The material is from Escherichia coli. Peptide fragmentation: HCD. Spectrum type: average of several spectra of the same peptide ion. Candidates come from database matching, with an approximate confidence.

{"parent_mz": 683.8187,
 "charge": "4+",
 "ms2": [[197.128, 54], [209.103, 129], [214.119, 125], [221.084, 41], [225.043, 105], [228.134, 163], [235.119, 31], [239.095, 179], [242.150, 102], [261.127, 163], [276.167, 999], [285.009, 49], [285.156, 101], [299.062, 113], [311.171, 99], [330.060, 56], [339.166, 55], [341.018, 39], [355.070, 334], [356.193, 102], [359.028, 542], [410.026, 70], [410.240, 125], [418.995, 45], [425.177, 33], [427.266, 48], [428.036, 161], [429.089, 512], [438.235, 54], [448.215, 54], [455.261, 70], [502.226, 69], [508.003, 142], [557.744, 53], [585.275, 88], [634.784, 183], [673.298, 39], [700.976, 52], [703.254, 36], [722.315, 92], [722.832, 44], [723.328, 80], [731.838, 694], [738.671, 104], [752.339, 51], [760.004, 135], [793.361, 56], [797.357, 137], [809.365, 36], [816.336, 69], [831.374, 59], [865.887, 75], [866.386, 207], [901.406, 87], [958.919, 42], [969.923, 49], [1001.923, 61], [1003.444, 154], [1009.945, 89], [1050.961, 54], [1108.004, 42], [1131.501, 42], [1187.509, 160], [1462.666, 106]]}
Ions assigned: 276.167 is y2; 448.215 is y4; 585.275 is y5; 809.365 is y7; 866.386 is y8; 1003.444 is y9; 502.226 is y9^2+; 1131.501 is y10; 634.784 is y11^2+; 1462.666 is y13; 731.838 is y13^2+; 797.357 is y14^2+; 865.887 is y15^2+; 901.406 is y16^2+; 958.919 is y17^2+; 673.298 is y18^3+; 760.004 is y20^3+; 242.150 is b3; 356.193 is b4; 455.261 is b5; 557.744 is y10-NH3^2+; 722.832 is y13-H2O^2+; 723.328 is y13-NH3^2+; 339.166 is b4-NH3; 438.235 is b5-NH3; 427.266 is a5; 209.103 is AH internal; 214.119 is NV internal; 228.134 is LN internal; 235.119 is PH internal; 261.127 is LM(ox) internal; 285.156 is GLN internal; 425.177 is TDAH internal
Rank 1: AGLNVLM(ox)TDAHMPPHQHGSHHGDTR [secure, 99%]
PTMs: oxidation on M7
Calculated monoisotopic mass: 2731.2456 Da
Explained intensity: 55%
Bonds covered: 17 of 24
Protein match: N-methyl-L-tryptophan oxidase (solA, P40874)
Position in protein: 24-48
Species: Escherichia coli